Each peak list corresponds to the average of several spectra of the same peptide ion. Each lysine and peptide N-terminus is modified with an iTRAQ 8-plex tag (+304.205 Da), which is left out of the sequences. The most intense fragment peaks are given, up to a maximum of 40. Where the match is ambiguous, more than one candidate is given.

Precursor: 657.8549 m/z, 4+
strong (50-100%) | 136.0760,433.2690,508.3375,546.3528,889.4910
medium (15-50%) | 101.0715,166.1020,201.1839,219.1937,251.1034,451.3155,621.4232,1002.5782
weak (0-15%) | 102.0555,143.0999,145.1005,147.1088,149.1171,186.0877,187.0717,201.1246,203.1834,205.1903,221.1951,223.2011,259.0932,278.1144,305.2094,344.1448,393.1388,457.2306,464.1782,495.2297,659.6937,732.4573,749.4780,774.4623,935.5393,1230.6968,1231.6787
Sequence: QLIDDLLDYNADGEQLGK [0.99]
Modifications: only the fixed ones | Formula: C101[13C]14H186N28[15N]2O39 | Calculated mass: 2627.3904 Da | Share of listed intensity explained: 72% | Bonds covered: 10 of 17 | Protein match: Octaprenyl diphosphate synthase (ispB, P0AD57) | Taxon: Escherichia coli | Order not shown by the fragments: I3-D4, L7-D12, G13-E14
Matched peaks: 101.0715 is immonium Q; 102.0555 is immonium E; 136.0760 is immonium Y; 186.0877 is int NA; 187.0717 is int AD; 278.1144 is int YN; 305.2094 is intact tag; 344.1448 is int IDD; 393.1388 is int DYN; 433.2690 is b1; 451.3155 is y1; 457.2306 is int LIDD; 464.1782 is int DYNA; 508.3375 is y2; 546.3528 is b2; 621.4232 is y3; 732.4573 is y4-NH3; 749.4780 is y4; 774.4623 is b4; 889.4910 is b5; 935.5393 is y6; 1002.5782 is b6

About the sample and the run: The sample was sourced from Escherichia coli. Fragmentation by HCD.